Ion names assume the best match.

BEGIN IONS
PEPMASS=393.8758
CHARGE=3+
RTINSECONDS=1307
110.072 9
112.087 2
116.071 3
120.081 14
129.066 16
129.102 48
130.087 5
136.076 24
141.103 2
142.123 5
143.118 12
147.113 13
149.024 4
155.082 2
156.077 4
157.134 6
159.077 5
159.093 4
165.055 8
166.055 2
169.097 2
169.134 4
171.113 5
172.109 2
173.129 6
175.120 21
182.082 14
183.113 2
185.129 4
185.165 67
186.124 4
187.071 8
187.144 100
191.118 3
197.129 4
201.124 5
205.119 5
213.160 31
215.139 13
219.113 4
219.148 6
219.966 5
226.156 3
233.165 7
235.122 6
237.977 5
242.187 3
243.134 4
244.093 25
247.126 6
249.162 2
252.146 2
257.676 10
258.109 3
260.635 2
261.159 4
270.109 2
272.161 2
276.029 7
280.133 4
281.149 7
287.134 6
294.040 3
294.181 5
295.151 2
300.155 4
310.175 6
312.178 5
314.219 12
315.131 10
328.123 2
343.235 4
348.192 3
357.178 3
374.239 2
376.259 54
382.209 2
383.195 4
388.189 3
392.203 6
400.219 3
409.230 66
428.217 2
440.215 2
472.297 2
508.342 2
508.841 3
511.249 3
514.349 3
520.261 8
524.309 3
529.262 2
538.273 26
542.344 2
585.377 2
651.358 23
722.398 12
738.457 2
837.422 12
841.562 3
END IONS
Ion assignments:
  110.07 immonium H
  112.09 immonium R-NH3
  175.12 y1
  187.14 a2
  197.13 b2-H2O
  205.12 y3 2+
  215.14 b2
  244.09 internal GAD
  258.11 internal ADA
  260.64 y4-H2O 2+
  272.16 b3
  295.15 y2-NH3
  300.16 internal DAL
  312.18 y2
  315.13 internal GADA
  357.18 internal LGAD
  392.20 y3-NH3
  409.23 y3
  440.22 b5-H2O
  511.25 b6-H2O
  520.26 y4-H2O
  529.26 b6
  538.27 y4
  651.36 y5
  722.40 y6
  837.42 y7
Assignment: TLGADALEPHR 0.99
Elemental formula: C50H82N16O17 | Mass error: +1.0 ppm | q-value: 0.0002 | Observed mass: 1178.606 Da | Order not fixed by the main ion series: T1-L2

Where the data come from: Digestion: trypsin. Fragmentation was carried out by HCD, with Q Exactive as the instrument.